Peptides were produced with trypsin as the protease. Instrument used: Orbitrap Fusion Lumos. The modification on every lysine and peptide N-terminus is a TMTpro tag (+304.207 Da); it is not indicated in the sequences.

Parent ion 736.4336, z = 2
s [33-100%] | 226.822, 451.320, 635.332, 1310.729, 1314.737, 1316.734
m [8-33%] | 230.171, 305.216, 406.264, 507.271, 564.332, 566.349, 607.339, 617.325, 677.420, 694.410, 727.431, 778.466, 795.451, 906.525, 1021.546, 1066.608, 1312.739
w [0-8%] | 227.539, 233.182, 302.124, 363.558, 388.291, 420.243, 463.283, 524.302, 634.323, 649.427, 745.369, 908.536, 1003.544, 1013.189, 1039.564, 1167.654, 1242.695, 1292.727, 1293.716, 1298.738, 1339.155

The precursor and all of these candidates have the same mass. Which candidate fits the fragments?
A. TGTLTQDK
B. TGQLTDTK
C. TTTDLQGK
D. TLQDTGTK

A. Matches (b and y ions) = 13 for A, 5 for B, 4 for C and 4 for D.

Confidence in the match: 99%
Peak assignments:
mz,ion
305.216,intact tag
406.264,b1
451.320,y1
463.283,b2
564.332,b3
566.349,y2
677.420,b4
694.410,y3
727.431,parent-H2O 2+
778.466,b5
795.451,y4
906.525,b6
908.536,y5
1003.544,b7-H2O
1021.546,b7
1066.608,y7